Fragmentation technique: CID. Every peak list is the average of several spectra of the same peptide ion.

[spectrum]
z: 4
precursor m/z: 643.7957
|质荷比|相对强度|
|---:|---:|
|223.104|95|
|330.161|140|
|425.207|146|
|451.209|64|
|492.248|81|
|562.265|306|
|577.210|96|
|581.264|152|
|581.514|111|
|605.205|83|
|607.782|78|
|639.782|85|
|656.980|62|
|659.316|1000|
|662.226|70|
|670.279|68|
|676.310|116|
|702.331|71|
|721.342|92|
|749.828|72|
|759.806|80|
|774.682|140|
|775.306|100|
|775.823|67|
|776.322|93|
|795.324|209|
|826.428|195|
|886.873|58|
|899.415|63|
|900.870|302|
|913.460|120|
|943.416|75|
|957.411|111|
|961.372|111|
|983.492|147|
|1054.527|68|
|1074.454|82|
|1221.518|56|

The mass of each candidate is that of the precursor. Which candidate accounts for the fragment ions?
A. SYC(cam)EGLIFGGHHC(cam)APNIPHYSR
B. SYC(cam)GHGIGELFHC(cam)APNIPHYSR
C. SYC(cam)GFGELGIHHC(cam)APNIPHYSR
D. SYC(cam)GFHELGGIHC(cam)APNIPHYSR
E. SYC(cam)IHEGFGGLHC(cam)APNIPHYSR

SYC(cam)GHGIGELFHC(cam)APNIPHYSR, labeled B. A count of matched b and y ions gives 18 for A, 24 for B, 19 for C, 19 for D and 18 for E.

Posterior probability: 99%
What each peak is: 659.316 = y5, 562.265 = y4, 900.870 = b16^2, 795.324 = b14^2, 581.264 = y20^4, 983.492 = y8, 425.207 = y3, 774.682 = y20^3, 330.161 = y5^2, 676.310 = y11^2, 957.411 = b17^2, 961.372 = b9, 581.514 = y20^4 13C, 775.306 = b7, 577.210 = a5, 223.104 = a2, 776.322 = b7 13C, 721.342 = y19^3, 605.205 = b5, 1074.454 = b10, 492.248 = y8^2, 759.806 = b13^2, 607.782 = y10^2, 702.331 = y18^3, 662.226 = b6, 1054.527 = y9, 451.209 = y11^3, 899.415 = y15^2, 1221.518 = b11